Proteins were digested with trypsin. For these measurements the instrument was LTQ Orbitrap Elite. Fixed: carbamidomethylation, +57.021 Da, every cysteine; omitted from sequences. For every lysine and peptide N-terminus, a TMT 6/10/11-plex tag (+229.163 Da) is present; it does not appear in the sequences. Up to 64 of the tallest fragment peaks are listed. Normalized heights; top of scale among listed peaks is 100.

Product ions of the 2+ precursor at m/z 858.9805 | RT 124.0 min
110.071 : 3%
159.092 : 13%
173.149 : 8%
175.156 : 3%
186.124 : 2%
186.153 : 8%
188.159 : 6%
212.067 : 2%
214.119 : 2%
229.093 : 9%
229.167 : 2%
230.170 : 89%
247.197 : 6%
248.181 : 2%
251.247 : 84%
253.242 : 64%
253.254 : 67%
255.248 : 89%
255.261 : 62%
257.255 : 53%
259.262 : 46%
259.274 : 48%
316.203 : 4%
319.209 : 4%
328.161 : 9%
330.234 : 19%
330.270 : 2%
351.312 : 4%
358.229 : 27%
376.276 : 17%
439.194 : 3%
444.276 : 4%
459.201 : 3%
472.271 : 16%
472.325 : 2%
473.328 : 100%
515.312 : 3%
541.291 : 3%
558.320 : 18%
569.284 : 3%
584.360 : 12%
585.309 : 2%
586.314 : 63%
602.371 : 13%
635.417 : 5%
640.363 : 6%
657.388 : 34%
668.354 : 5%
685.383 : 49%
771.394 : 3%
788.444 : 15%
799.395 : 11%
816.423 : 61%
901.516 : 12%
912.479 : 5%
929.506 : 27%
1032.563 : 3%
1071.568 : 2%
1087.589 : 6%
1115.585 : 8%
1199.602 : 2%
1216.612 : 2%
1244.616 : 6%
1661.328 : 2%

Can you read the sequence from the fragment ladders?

Charge 2+ and m/z 858.9805 put the neutral mass of the precursor at 1715.946 Da.

The y series is read from the C-terminus and starts from water plus a proton (19.018):
y1 376.276: +357.258 = K(+229.16)
y2 473.328: +97.052 = P
y3 602.371: +129.043 = E
y4 788.444: +186.073 = W
Interval from the last y ion to the full peptide (MH+): 928.51 = residues left unassigned

The b ladder begins at 1.007 (a proton) and is read from the N-terminus:
b1 358.229: +357.222 = Q with the terminal +229.16
b2 472.271: +114.042 = N
b3 586.314: +114.043 = N
b4 685.383: +99.069 = V
b5 816.423: +131.040 = M
b6 929.506: +113.083 = L/I
b7 1115.585: +186.079 = W
From: last b ion; to: whole peptide (MH+ - H2O); difference: 583.36 = residues left unassigned

Matched peptide: QNNVMLWEPK. Calculated mass: 1715.943 Da. Note that the steps do not separate L from I.

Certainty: 0.99
Marked peaks: 376.276 [y1], 473.328 [y2], 602.371 [y3], 788.444 [y4], 358.229 [b1], 472.271 [b2], 586.314 [b3], 685.383 [b4], 816.423 [b5], 929.506 [b6], 1115.585 [b7], 584.360 [y3-H2O], 569.284 [b3-NH3], 668.354 [b4-NH3], 799.395 [b5-NH3], 912.479 [b6-NH3], 330.234 [a1], 444.276 [a2], 558.320 [a3], 657.388 [a4], 901.516 [a6], 1087.589 [a7], 328.161 [NNV internal], 459.201 [NNVM internal], 159.092 [immonium W], 230.170 [intact tag]